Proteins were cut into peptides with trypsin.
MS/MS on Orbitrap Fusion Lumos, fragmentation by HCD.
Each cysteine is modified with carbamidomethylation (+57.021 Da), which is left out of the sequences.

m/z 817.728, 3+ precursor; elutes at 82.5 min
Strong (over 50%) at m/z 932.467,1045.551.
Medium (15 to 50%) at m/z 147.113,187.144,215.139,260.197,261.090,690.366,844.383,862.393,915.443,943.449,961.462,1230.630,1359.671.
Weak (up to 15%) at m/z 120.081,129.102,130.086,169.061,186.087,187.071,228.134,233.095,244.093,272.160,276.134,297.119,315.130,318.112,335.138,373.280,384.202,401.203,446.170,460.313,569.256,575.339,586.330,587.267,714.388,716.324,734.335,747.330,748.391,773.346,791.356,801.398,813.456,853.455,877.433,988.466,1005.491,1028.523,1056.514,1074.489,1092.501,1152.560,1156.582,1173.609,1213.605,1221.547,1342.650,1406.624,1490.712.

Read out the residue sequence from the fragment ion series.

A precursor at m/z 817.728 with charge 3+ means a neutral mass of 2450.162 Da.

For the y series, read from the C-terminus and start from water plus a proton (19.018):
y1 147.113: +128.095 = K
y2 260.197: +113.084 = L/I
y3 373.280: +113.083 = L/I
y4 460.313: +87.033 = S
y5 575.339: +115.026 = D
y6 690.366: +115.027 = D
y8 932.467: +242.101 = a gap that may be N + Q (this step gives no order)
y9 1045.551: +113.084 = L/I
y10 1173.609: +128.058 = Q
y11 1230.630: +57.021 = G
y12 1359.671: +129.041 = E
y13 1490.712: +131.041 = M
Between the last y ion and the whole peptide (MH+): 960.46 = an unassigned stretch

b series (read from the N-terminus; start 1.007, a proton):
b2 215.139: +214.132 = a gap that may be L/I + T (this step gives no order)
b3 272.160: +57.021 = G
b4 401.203: +129.043 = E
b? 587.267: +186.064 = a gap that may be W, or A + D, or E + G (this step gives no order)
b? 734.335: +147.068 = F
b? 791.356: +57.021 = G
b? 862.393: +71.037 = A
b? 961.462: +99.069 = V
b? 1092.501: +131.039 = M
b? 1221.547: +129.046 = E
b? 1406.624: +185.077 = a gap that may be A + N, or G + Q (this step gives no order)

Putting the steps together: [gap 214.132]GE[gap 186.064]FGAVMEGQL[gap 242.101]DDSLLK. This is not a full sequence. Any L could be I.

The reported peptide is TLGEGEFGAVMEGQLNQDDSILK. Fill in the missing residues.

214.132 Da is TL, whose residues add up to 214.132.
186.064 Da is GE, whose residues add up to 186.064.
242.101 Da is NQ, whose residues add up to 242.102.
Peptide mass: 2450.164 Da (calculated).

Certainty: 99%
Labelled peaks: 147.11 is y1; 260.20 is y2; 373.28 is y3; 187.14 is y3²⁺; 460.31 is y4; 575.34 is y5; 690.37 is y6; 932.47 is y8; 1045.55 is y9; 1173.61 is y10; 1230.63 is y11; 1359.67 is y12; 1490.71 is y13; 215.14 is b2; 272.16 is b3; 401.20 is b4; 587.27 is b6; 734.34 is b7; 791.36 is b8; 862.39 is b9; 961.46 is b10; 1092.50 is b11; 1221.55 is b12; 1406.62 is b14; 129.10 is y1-H2O; 130.09 is y1-NH3; 801.40 is y7-NH3; 915.44 is y8-NH3; 1028.52 is y9-NH3; 1156.58 is y10-NH3; 1213.61 is y11-NH3; 1342.65 is y12-NH3; 988.47 is y18-H2O²⁺; 569.26 is b6-H2O; 716.32 is b7-H2O; 773.35 is b8-H2O; 844.38 is b9-H2O; 943.45 is b10-H2O; 1074.49 is b11-H2O; 169.06 is internal GE-H2O; 186.09 is internal GQ; 187.07 is internal GE; 228.13 is internal LN; 233.10 is internal ME-CO; 244.09 is internal QD; 261.09 is internal ME; 276.13 is internal FGA; 297.12 is internal EGQ-H2O; 315.13 is internal EGQ; 318.11 is internal MEG; 446.17 is internal MEGQ; 120.08 is F immonium